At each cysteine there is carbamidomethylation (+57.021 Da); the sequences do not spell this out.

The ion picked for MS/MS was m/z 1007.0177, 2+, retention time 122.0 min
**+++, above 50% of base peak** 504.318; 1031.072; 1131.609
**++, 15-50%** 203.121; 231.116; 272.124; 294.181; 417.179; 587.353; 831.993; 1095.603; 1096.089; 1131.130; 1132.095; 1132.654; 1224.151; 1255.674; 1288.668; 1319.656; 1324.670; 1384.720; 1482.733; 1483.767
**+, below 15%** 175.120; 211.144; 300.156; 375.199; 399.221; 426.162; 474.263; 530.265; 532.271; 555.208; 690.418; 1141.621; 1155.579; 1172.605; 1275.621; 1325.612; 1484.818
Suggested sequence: MVADLVEN(+0.98)SYSISVPIFK, probability 40%; something unlisted, probability 60%
Neutral mass: 2012.021 Da
Annotated peaks:
  504.318 y4
  203.121 a2
  1483.767 y13
  417.179 b4
  294.181 y2
  231.116 b2
  690.418 y6
  530.265 b5
  300.156 int ADL
  399.221 int VADL

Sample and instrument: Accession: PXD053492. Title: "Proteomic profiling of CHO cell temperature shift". This one is from Cricetulus griseus. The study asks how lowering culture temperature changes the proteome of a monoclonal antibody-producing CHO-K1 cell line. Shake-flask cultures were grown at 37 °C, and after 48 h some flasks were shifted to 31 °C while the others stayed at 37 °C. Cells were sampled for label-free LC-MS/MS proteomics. Recorded for this sample: strain: CHO-K1 (monoclonal antibody producing); material: cells; medium: SFM-II; treatment: 37 °C (no shift). Proteolysis was carried out with trypsin. The fragmentation method was HCD, and the measurements were made on Orbitrap Eclipse.